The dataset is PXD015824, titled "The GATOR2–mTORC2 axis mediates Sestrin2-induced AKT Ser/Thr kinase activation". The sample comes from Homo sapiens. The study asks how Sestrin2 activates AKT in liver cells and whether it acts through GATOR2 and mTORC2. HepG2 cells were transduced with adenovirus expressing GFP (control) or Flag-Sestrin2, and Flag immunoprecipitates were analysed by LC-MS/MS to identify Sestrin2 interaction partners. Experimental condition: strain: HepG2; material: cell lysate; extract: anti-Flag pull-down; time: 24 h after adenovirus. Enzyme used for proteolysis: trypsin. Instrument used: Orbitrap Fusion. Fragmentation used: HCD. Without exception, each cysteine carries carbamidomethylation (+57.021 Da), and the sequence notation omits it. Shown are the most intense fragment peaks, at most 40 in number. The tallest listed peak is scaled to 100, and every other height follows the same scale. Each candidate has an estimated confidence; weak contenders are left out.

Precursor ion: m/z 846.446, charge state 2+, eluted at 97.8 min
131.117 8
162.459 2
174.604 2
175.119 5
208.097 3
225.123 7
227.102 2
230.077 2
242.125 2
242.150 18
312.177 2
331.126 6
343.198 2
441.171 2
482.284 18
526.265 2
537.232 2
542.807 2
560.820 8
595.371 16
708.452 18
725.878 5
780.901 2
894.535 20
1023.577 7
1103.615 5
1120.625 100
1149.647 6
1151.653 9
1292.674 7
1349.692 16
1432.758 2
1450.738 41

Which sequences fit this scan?
LQTGGDPEWLLGLHR [99%]

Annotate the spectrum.
175.119	y1
225.123	b2-NH3
227.102	int PE
230.077	int GGD
242.150	b2
312.177	y2
331.126	int TGGD
343.198	b3
482.284	y4
526.265	int PEWL
560.820	y9++
595.371	y5
708.452	y6
725.878	y13++
780.901	y14-H2O++
894.535	y7
1023.577	y8
1103.615	y9-NH3
1120.625	y9
1292.674	y11
1349.692	y12
1450.738	y13

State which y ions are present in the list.
y1, y2, y4, y5, y6, y7, y8, y9, y11, y12 and y13.

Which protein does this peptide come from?
Sestrin-2 (SESN2, P58004), residues 137 to 151.

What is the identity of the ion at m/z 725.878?
The ion y13++ accounts for m/z 725.878: the last 13 residues (TGGDPEWLLGLHR), charge 2+.

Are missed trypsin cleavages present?
Zero.